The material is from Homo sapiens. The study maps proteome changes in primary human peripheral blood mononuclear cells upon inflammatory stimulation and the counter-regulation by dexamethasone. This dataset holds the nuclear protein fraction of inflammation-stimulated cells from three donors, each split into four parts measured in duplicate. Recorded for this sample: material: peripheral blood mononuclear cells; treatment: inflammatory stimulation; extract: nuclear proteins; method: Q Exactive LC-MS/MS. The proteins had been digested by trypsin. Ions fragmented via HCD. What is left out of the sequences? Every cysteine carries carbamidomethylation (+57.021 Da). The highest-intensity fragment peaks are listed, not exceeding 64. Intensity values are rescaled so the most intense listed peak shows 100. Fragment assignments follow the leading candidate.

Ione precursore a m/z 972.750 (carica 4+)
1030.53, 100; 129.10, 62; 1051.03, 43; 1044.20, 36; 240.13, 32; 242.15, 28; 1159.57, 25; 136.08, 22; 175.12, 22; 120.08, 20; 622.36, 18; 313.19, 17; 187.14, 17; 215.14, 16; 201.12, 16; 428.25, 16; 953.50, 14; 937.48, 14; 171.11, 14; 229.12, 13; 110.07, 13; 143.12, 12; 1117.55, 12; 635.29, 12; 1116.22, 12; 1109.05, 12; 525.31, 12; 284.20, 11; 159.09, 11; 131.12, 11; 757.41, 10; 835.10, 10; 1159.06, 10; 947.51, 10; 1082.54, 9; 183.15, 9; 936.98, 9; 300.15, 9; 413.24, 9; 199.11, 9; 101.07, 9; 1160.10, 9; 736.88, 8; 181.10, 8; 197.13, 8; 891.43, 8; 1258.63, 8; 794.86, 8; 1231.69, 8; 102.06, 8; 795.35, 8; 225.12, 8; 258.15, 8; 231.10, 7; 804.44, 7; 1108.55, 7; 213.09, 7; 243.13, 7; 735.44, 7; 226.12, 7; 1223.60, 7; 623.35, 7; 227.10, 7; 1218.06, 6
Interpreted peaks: y1+ +R 175.12, y6+ 804.44, y8+ +PE 1030.53, y10+ +ID 1258.63, y26+++ 1044.20, y27+++ +D 1082.54, y28+++ +T 1116.22, b2+ +LG 171.11, b3+ +I 284.20, b4+ +E 413.24, b7+ +KTD 757.41, a2+ 143.12, int(GIE) 300.15, int(GIEK) 428.25, imm(Q) 101.07, imm(E) 102.06, imm(F) 120.08, imm(W) 159.09
Suggested sequence: LGIEKTDPTTLTDEEINRFARLDIDPETITWQR at M+1 [leaning]; LGIEKTDPTTLTDEEIN[+0.9840]RFARLDIDPETITWQR [doubtful]
Protein match: C-1-tetrahydrofolate synthase, cytoplasmic (MTHFD1, P11586)
Neutral mass: 3886.971 Da (M+1 peak)